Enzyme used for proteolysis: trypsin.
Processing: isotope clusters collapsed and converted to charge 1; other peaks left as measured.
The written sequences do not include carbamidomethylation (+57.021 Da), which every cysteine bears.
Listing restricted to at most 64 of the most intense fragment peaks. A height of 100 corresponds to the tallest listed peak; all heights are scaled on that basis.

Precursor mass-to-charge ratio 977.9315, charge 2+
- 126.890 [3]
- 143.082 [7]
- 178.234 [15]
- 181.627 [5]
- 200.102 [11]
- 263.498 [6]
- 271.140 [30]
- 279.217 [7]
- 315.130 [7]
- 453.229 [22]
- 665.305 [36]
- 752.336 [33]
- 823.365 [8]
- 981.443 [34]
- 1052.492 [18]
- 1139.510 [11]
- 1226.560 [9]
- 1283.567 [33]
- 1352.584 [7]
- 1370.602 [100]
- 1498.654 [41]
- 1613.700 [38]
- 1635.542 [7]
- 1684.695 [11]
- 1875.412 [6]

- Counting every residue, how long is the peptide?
  It contains 21 residues.

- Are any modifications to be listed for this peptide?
  Nope.

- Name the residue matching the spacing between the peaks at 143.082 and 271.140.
  The interval measures 128.058 and matches glutamine (Q), residue mass 128.059.

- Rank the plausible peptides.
  AAQADGASGSSAGTASPDMFR (prob. 99%)

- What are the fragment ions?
  y3 453.229 | y5 665.305 | y6 752.336 | y7 823.365 | y9 981.443 | y10 1052.492 | y11 1139.510 | y12 1226.560 | y13 1283.567 | y14 1370.602 | y16 1498.654 | y17 1613.700 | y18 1684.695 | b2 143.082 | b3 271.140 | y14-H2O 1352.584 | internal AQ 200.102 | internal QAD 315.130

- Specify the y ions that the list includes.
  y3, y5, y6, y7, y9, y10, y11, y12, y13, y14, y16, y17 and y18.